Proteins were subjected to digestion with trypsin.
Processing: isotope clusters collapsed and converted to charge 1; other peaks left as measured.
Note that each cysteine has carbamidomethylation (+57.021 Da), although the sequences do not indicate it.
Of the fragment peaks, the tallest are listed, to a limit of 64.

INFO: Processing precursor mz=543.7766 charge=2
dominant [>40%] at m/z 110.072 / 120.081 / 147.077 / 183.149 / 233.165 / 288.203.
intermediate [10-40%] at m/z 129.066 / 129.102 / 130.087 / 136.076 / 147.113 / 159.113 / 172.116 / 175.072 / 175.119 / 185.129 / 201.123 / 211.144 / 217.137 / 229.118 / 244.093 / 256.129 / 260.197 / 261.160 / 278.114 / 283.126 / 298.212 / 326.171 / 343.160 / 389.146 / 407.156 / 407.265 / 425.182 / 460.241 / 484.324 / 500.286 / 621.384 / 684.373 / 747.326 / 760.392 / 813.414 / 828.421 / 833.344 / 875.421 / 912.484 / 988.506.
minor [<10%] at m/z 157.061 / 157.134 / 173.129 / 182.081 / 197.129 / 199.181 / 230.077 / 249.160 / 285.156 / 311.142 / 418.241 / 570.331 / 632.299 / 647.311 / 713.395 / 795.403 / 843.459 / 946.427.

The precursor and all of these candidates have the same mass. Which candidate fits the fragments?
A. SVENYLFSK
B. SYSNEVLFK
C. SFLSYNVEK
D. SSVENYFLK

D = SSVENYFLK. Matched ions (b and y): 1 for A, 2 for B, 1 for C and 8 for D.

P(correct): 99%
Assignments: 120.081 -> imm. F, 147.077 -> a2, 136.076 -> imm. Y, 813.414 -> y6, 147.113 -> y1, 175.072 -> b2, 129.102 -> y1-H2O, 407.156 -> internal ENY, 260.197 -> y2, 407.265 -> y3, 684.373 -> y5, 130.087 -> y1-NH3, 256.129 -> b3-H2O, 425.182 -> internal NYF, 389.146 -> internal ENY-H2O, 912.484 -> y7, 343.160 -> internal VEN, 795.403 -> y6-H2O, 570.331 -> y4, 157.061 -> b2-H2O